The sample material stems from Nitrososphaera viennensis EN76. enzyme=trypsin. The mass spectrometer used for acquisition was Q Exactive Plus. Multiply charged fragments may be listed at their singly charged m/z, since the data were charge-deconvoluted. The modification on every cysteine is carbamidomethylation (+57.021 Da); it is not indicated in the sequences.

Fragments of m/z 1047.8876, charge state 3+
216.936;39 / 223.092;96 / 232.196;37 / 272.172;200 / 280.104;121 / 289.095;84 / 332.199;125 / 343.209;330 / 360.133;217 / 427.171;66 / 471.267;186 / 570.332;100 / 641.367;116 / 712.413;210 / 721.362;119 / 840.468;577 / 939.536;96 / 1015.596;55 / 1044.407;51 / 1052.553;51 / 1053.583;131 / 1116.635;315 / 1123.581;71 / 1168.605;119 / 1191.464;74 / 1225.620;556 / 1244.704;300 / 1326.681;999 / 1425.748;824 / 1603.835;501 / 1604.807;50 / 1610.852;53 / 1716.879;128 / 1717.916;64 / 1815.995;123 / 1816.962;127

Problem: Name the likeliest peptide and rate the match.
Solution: LAFVTIRDVTGACQAIVTGDNVQAAVQAPR [0.99]

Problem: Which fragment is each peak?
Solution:
* 272.172 = y2
* 289.095 = int CQ
* 332.199 = b3
* 343.209 = y3
* 360.133 = int ACQ
* 471.267 = y4
* 570.332 = y5
* 641.367 = y6
* 712.413 = y7
* 840.468 = y8
* 939.536 = y9
* 1015.596 = b9
* 1053.583 = y10
* 1116.635 = b10
* 1168.605 = y11
* 1225.620 = y12
* 1244.704 = b12
* 1326.681 = y13
* 1425.748 = y14
* 1603.835 = b15
* 1716.879 = b16
* 1815.995 = b17

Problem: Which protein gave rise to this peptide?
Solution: Aspartate--tRNA(Asp) ligase (aspS1, A0A060HLS2), residues 37 to 66.

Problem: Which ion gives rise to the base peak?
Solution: m/z 1326.681 is labelled y13, which refers to the last 13 residues (TGDNVQAAVQAPR), charge 1+.

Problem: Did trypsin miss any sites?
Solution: After R7; 1 in total.

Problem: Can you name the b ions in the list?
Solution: b3, b9, b10, b12, b15, b16 and b17.